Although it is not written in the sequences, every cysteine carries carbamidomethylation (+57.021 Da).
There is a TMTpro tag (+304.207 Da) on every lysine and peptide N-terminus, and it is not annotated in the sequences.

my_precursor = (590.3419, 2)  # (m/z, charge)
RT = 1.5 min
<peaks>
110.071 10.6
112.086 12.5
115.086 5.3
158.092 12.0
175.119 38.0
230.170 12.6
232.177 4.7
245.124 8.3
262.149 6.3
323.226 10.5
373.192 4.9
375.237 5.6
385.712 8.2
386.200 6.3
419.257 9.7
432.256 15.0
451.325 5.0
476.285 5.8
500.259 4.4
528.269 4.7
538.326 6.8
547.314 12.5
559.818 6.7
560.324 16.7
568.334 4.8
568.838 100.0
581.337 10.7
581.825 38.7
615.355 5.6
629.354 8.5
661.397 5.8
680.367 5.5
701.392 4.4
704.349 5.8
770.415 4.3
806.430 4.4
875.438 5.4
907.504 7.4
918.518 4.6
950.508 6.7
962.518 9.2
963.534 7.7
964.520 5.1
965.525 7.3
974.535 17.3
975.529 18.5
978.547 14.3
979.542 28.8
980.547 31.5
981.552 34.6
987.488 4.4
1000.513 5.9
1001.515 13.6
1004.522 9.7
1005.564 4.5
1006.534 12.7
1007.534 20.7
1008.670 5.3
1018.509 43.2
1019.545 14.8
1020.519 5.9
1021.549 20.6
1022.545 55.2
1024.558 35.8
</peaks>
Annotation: 581.825 -> prec-NH3 2+; 175.119 -> y1; 112.086 -> R-NH3 immonium; 547.314 -> b2; 158.092 -> y1-NH3; 581.337 -> prec-H2O 2+; 419.257 -> b1; 245.124 -> y2-NH3; 262.149 -> y2; 476.285 -> y4; 375.237 -> y3; 615.355 -> y5-H2O; 918.518 -> b5; 1005.564 -> b6
Best hit: NQR(cit)TLSR
Estimated confidence: fairly confident
Close rivals: NQ(deam)RTLSR (doubtful)
Calculated monoisotopic mass: 1178.6692 Da
Mass error: +0.0 ppm
Explained intensity: 20%
Cleavages seen: 6 of 6
From protein: CLIP-associating protein 2 (CLASP2, O75122)
Position in protein: 683-689
Species: Homo sapiens
Measured neutral mass: 1178.669 Da
Residues the ladder does not order: none

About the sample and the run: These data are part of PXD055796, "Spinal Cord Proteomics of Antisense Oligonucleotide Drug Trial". Organism: Homo sapiens. Experimental condition: run type: fraction series; material: spinal cord tissue; extract: high-pH reversed-phase peptide fraction; fraction: 56. The proteins underwent trypsin digestion. Run on Orbitrap Astral, fragmented with HCD.